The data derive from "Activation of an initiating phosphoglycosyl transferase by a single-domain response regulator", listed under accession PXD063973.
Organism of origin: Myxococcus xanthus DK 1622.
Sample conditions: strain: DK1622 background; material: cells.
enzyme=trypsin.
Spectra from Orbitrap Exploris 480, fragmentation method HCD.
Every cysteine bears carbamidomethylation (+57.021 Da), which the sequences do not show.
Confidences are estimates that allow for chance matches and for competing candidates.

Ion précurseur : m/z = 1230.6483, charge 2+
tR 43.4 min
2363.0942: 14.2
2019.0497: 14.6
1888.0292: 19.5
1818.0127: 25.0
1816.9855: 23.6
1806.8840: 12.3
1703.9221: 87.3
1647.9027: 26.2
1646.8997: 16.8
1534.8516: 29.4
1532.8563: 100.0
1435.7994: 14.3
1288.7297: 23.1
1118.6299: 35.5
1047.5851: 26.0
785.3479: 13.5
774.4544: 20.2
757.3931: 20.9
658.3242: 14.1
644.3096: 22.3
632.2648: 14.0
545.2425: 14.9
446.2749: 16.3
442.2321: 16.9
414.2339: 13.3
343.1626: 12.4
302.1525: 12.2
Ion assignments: {"446.2749": "y4", "774.4544": "y8", "1047.5851": "y11 +SSV", "1118.6299": "y12 +A", "1288.7297": "y14 +GL", "1435.7994": "y15 +F", "1532.8563": "y16 +P", "1646.8997": "y17 +N", "1703.9221": "y18 +G", "1816.9855": "y19 +I", "1888.0292": "y20 +A", "2019.0497": "y21 +M", "343.1626": "b4", "442.2321": "b5 +V", "644.3096": "b7 +MA", "757.3931": "b8 +I", "414.2339": "a5", "302.1525": "int. AVM", "1647.9027": "y17 M+1"}
Possible sequences:
1. VGDAVMAIGNPFGLASSVSAGILSAR, probability 99%
Precursor error: -0.9 ppm | Protein: Protease DO family protein (MXAN_0934, Q1DDS8) | Location: 202-227 | Species: Myxococcus xanthus | Precursor neutral mass: 2459.282 Da | Residues whose order the peaks leave open: V1-A4, G13-L14, S16-V18, S19-I22, L23-R26